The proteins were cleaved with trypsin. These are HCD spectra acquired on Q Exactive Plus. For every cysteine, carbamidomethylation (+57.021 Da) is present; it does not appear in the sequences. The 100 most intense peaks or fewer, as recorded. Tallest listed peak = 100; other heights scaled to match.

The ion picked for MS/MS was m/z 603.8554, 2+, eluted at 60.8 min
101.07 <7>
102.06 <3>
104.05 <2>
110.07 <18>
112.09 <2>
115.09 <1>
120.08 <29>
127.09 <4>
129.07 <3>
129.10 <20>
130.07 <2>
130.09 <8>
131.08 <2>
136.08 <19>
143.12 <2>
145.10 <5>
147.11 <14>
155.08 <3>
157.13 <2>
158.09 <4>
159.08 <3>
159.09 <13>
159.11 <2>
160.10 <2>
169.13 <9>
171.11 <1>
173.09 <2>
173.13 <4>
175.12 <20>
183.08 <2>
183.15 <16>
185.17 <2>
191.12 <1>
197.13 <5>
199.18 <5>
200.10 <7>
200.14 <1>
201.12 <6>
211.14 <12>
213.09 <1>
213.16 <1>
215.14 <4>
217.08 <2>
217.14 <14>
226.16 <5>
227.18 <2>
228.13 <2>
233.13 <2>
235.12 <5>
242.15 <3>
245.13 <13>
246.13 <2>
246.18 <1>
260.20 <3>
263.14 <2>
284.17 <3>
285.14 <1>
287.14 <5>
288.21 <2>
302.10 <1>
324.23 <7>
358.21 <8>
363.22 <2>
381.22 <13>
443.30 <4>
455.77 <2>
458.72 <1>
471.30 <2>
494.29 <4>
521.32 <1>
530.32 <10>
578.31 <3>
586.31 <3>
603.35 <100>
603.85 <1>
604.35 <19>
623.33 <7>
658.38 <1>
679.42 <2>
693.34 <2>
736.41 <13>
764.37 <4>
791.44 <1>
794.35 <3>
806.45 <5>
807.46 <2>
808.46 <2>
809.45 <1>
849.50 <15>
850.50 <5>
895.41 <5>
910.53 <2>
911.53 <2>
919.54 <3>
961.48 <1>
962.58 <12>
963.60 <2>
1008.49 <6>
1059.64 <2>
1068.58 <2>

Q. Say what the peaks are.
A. 101.07 = immonium Q | 110.07 = immonium H | 120.08 = immonium F | 129.10 = y_1-H2O | 130.09 = y_1-NH3 | 147.11 = y_1 | 217.14 = a_2 | 245.13 = b_2 | 246.13 = b_2 M+1 | 284.17 = y_2 | 324.23 = PLL internal | 358.21 = b_3 | 363.22 = y_3-H2O | 381.22 = y_3 | 443.30 = a_4 | 471.30 = b_4 | 530.32 = y_9^2+ | 603.85 = precursor^2+ | 623.33 = y_5 | 679.42 = PLLINQ internal | 736.41 = y_6 | 849.50 = y_7 | 850.50 = y_7 M+1 | 962.58 = y_8 | 1059.64 = y_9

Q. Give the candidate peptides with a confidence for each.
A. FPLLINQPHK
P(correct): 99%
Could also be: n/a
Apparently also in the isolation window: AQLMADFQAGR (2+, m/z 604.30): 175.12 = y_1 | 200.10 = b_2 | 578.31 = y_5 | 693.34 = y_6 | 764.37 = y_7 | 895.41 = y_8 | 1008.49 = y_9